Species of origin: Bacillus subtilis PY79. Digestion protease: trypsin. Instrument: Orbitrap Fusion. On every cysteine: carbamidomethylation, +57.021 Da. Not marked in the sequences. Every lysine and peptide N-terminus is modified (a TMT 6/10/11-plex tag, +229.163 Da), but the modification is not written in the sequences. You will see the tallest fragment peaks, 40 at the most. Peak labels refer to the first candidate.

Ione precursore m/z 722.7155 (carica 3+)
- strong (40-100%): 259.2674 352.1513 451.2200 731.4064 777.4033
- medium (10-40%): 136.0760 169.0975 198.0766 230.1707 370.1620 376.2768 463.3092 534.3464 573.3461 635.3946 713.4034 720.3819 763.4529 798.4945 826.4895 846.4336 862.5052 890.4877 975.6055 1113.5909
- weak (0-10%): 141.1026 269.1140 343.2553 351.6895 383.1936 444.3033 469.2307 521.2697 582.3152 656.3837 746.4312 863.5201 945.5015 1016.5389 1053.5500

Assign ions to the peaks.
521.27 y5, 731.41 y7, 846.43 y8, 945.50 y9, 1016.54 y10, 1113.59 y11, 343.26 b1, 444.30 b2, 573.35 b3, 720.38 b4, 777.40 b5, 890.49 b6, 1053.55 b7, 656.38 b4-64, 713.40 b5-64, 826.49 b6-64, 141.10 internal PA-28, 169.10 internal PA, 383.19 internal PAVD, 136.08 imm Y, 230.17 whole tag

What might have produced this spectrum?
LTEM(ox)GIYPAVDPLASTSR (confidence 0.99)

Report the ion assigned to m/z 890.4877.
At m/z 890.4877: b6, corresponding to the first 6 residues (LTEMGI), charge 1+.